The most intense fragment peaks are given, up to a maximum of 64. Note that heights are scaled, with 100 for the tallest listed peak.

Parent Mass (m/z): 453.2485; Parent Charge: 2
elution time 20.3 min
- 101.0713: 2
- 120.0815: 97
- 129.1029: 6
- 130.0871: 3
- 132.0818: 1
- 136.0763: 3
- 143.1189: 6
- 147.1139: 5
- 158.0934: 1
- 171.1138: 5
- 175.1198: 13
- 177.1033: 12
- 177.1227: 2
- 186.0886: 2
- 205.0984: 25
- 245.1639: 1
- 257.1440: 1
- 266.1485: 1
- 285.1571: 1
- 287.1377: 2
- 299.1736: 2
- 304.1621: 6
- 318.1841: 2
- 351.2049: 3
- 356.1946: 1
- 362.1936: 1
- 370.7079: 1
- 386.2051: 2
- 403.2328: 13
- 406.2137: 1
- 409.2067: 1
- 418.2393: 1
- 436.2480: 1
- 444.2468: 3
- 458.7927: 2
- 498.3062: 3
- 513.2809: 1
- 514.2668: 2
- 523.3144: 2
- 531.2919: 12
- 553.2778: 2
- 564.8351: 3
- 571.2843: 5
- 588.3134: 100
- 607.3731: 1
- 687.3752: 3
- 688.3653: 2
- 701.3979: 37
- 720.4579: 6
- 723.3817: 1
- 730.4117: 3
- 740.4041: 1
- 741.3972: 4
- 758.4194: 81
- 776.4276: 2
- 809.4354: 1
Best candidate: FGLGQVER (99%)
PTMs: none | Molecular formula: C40H64N12O12 | Precursor error: +6.4 ppm | Explained intensity: 88% | Backbone bonds with an ion: 7 of 7 | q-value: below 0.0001
Fragment annotation:
- Q immonium, 101.0713
- F immonium, 120.0815
- int. GL-CO, 143.1189
- y1-NH3, 158.0934
- int. GL, 171.1138
- y1, 175.1198
- a2, 177.1033
- int. GQ, 186.0886
- b2, 205.0984
- y4-H2O++, 257.1440
- y4++, 266.1485
- int. GQV, 285.1571
- y2-NH3, 287.1377
- int. LGQ, 299.1736
- y2, 304.1621
- b3, 318.1841
- y6++, 351.2049
- int. GLGQ, 356.1946
- y7-H2O++, 370.7079
- y3-NH3, 386.2051
- y3, 403.2328
- precursor-H2O++, 444.2468
- y4-H2O, 513.2809
- y4-NH3, 514.2668
- y4, 531.2919
- y5-NH3, 571.2843
- y5, 588.3134
- y6, 701.3979
- y7-H2O, 740.4041
- y7-NH3, 741.3972
- y7, 758.4194

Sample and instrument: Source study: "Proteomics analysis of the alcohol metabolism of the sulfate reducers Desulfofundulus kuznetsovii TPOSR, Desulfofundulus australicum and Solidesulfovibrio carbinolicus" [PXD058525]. Conditions of this sample: material: cells; genotype: wild type; treatment: electron donor: ethanol; dose: 20 mM; medium: sulfate basal medium with cobalt and vitamin B12; time: mid-exponential phase. The protease used was trypsin. Acquisition: HCD on Orbitrap Exploris 480.